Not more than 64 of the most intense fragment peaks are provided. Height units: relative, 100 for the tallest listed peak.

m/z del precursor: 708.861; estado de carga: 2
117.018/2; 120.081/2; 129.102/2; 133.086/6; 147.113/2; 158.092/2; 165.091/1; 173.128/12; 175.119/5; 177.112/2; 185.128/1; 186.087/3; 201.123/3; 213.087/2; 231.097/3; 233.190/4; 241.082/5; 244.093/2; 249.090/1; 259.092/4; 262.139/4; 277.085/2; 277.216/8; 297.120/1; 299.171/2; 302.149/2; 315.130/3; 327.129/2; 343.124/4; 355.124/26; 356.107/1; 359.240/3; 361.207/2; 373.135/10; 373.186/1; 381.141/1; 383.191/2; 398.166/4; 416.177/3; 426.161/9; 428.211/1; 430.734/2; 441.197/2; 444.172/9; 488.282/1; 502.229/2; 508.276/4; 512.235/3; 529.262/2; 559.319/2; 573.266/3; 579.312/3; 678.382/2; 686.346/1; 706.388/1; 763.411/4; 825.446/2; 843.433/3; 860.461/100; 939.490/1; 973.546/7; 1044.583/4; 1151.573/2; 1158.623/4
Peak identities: 175.119: y1, 359.240: y3, 488.282: y4, 559.319: y5, 706.388: y6, 763.411: y7, 860.461: y8, 430.734: y8++, 973.546: y9, 1044.583: y10, 1158.623: y11, 259.092: b2, 373.135: b3, 444.172: b4, 158.092: y1-NH3, 843.433: y8-NH3, 241.082: b2-H2O, 355.124: b3-H2O, 356.107: b3-NH3, 426.161: b4-H2O, 231.097: a2, 416.177: a4, 185.128: internal AL, 186.087: internal NA, 244.093: internal EN, 297.120: internal ENA-H2O, 299.171: internal NAL, 302.149: internal PGF, 315.130: internal ENA, 373.186: internal PGFA, 428.211: internal ENAL, 502.229: internal PGFAE, 573.266: internal PGFAEA, 120.081: F immonium
Leading candidate: EENALPGFAEALR (confidence 99%)
Formula: C62H97N17O21
Calculated monoisotopic mass: 1415.7045 Da
Intensity explained: 73%
Cleavages seen: 10 of 12
Measured neutral mass: 1415.707 Da
Order not fixed by the main ion series: A11-L12

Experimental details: Taxon: Homo sapiens. Sample details: clinical group: histologically normal; time: adult; material: B cells; extract: basic reversed-phase peptide fractionation; method: basic reversed-phase fractionation, LTQ Orbitrap Elite; fraction: 10. Fragment ions were generated by HCD.